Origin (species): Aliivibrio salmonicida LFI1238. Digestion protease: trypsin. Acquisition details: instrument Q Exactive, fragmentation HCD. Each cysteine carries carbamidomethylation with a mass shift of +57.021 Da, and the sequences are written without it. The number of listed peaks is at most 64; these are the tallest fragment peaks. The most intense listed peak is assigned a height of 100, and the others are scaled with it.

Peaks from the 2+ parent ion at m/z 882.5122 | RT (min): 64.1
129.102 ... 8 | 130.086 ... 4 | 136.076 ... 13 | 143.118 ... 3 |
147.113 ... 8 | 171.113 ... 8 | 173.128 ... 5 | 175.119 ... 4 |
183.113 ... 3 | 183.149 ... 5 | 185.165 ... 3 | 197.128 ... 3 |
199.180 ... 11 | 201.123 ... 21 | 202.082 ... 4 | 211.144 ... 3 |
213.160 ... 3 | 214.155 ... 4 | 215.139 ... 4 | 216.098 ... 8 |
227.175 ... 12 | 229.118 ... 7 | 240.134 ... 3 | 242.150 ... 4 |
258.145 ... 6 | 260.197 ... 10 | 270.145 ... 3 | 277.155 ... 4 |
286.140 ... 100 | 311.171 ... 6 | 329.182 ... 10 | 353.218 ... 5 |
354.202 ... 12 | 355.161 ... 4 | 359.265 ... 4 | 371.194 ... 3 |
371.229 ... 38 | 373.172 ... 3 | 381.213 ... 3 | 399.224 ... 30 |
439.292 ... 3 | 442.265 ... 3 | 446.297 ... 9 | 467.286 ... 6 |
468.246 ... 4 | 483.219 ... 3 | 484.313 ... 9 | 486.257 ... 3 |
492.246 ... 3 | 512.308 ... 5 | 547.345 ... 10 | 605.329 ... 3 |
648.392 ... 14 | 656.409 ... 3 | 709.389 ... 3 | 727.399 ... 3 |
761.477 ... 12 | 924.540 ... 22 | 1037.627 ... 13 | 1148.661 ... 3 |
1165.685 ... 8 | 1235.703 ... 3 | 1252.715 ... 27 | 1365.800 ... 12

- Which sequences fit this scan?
  LGDILSQLYLTTSVLK
Chance of being right: 0.99
Next best: none close

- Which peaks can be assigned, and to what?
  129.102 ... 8 [y1-18] | 130.086 ... 4 [y1-17] | 136.076 ... 13 [imm Y] | 143.118 ... 3 [a2] |
147.113 ... 8 [y1] | 171.113 ... 8 [b2] | 173.128 ... 5 [int. LS-28] | 175.119 ... 4 [unassigned] |
183.113 ... 3 [int. LS-18] | 183.149 ... 5 [unassigned] | 185.165 ... 3 [int. VL-28] | 197.128 ... 3 [int. LT-18] |
199.180 ... 11 [int. IL-28] | 201.123 ... 21 [int. LS] | 202.082 ... 4 [unassigned] | 211.144 ... 3 [unassigned] |
213.160 ... 3 [int. VL] | 214.155 ... 4 [int. QL-28] | 215.139 ... 4 [int. LT] | 216.098 ... 8 [int. SQ] |
227.175 ... 12 [int. IL] | 229.118 ... 7 [int. DI] | 240.134 ... 3 [unassigned] | 242.150 ... 4 [int. QL] |
258.145 ... 6 [a3] | 260.197 ... 10 [y2] | 270.145 ... 3 [unassigned] | 277.155 ... 4 [int. LY] |
286.140 ... 100 [b3] | 311.171 ... 6 [int. LSQ-18] | 329.182 ... 10 [int. LSQ] | 353.218 ... 5 [unassigned] |
354.202 ... 12 [unassigned] | 355.161 ... 4 [unassigned] | 359.265 ... 4 [y3] | 371.194 ... 3 [unassigned] |
371.229 ... 38 [a4] | 373.172 ... 3 [unassigned] | 381.213 ... 3 [b4-18] | 399.224 ... 30 [b4] |
439.292 ... 3 [unassigned] | 442.265 ... 3 [int. ILSQ] | 446.297 ... 9 [y4] | 467.286 ... 6 [unassigned] |
468.246 ... 4 [unassigned] | 483.219 ... 3 [unassigned] | 484.313 ... 9 [a5] | 486.257 ... 3 [unassigned] |
492.246 ... 3 [int. SQLY] | 512.308 ... 5 [b5] | 547.345 ... 10 [y5] | 605.329 ... 3 [unassigned] |
648.392 ... 14 [y6] | 656.409 ... 3 [unassigned] | 709.389 ... 3 [b7-18] | 727.399 ... 3 [b7] |
761.477 ... 12 [y7] | 924.540 ... 22 [y8] | 1037.627 ... 13 [y9] | 1148.661 ... 3 [y10-17] |
1165.685 ... 8 [y10] | 1235.703 ... 3 [unassigned] | 1252.715 ... 27 [y11] | 1365.800 ... 12 [y12]

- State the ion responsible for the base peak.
  The ion observed at m/z 286.140 is b3. It represents the first 3 residues (LGD), charge 1+.

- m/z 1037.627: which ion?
  Ion: y9. m/z: 1037.627. Corresponds to the last 9 residues (LYLTTSVLK), charge 1+.